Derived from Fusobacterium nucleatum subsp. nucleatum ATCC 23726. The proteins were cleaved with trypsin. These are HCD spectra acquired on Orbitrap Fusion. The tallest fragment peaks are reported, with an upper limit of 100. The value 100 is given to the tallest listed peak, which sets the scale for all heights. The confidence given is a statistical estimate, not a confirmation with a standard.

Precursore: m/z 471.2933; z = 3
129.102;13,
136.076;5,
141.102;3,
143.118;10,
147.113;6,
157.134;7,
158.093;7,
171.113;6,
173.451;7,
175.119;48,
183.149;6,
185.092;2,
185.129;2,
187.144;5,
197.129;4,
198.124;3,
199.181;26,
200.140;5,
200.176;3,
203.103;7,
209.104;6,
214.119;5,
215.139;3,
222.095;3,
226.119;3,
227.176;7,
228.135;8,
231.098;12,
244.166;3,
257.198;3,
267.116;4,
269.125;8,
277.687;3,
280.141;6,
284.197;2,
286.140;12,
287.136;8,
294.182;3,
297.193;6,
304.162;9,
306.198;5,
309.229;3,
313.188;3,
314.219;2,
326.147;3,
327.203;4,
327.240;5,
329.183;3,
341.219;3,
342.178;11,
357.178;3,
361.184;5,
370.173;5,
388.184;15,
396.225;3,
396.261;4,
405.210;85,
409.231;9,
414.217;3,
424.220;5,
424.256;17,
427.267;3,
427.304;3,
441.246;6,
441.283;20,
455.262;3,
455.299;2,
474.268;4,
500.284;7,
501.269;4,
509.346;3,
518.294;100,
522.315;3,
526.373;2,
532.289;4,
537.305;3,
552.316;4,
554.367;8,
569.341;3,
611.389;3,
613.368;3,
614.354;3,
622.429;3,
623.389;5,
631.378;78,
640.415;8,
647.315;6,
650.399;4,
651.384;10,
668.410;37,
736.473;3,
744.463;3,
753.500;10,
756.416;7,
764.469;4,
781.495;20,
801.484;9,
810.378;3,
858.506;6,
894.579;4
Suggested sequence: KVVNLGGILITER, probability 99%
Formula: C63H114N18O18; Theoretical neutral mass: 1410.8558 Da; Share of listed intensity explained: 76%; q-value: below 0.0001; From protein: Uncharacterized protein (HMPREF0397_0245, D5RAL0); Protein positions: 87-99; Protein's organism: Fusobacterium nucleatum; Order taken from the database: K1-V3
Peak assignments: y4 (518.294) | y3 (405.210) | y5 (631.378) | y1 (175.119) | b7 (668.410) | internal IL-28 (199.181) | b8 (781.495) | b4 (441.283) | b4-17 (424.256) | y3-17 (388.184) | internal TE (231.098) | internal NLGG (342.178) | internal LG-28 (143.118) | b7-17 (651.384) | a8 (753.500) | y2 (304.162) | y7 (801.484) | internal NL (228.135) | b5 (554.367) | y2-17 (287.136) | a7 (640.415) | internal IL (227.176) | y1-17 (158.093) | internal TE-28 (203.103) | y4-18 (500.284) | y8 (858.506) | b6-18(2+) (297.193) | internal LG (171.113) | internal VN (214.119) | internal IT-28 (187.144) | b3 (327.240) | internal NL-28 (200.140) | b6(2+) (306.198) | internal IT-18 (197.129) | b9 (894.579) | b7-18 (650.399) | y4-17 (501.269) | internal VNL (327.203) | b8-17 (764.469) | a2 (200.176) | b6 (611.389) | internal IT (215.139) | y6 (744.463) | internal VVN (313.188) | b3-18 (309.229) | b5(2+) (277.687) | internal LGGI (341.219) | y5-17 (614.354) | y5-18 (613.368) | internal GIL (284.197) | a5 (526.373)
Further peaks fit a co-eluting peptide: AHAIDC[Carbamidomethyl]MDTISFLPHR [z=4] - b2 (209.104) | b3 (280.141) | y3 (409.231) | y4 (522.315) | y6 (756.416)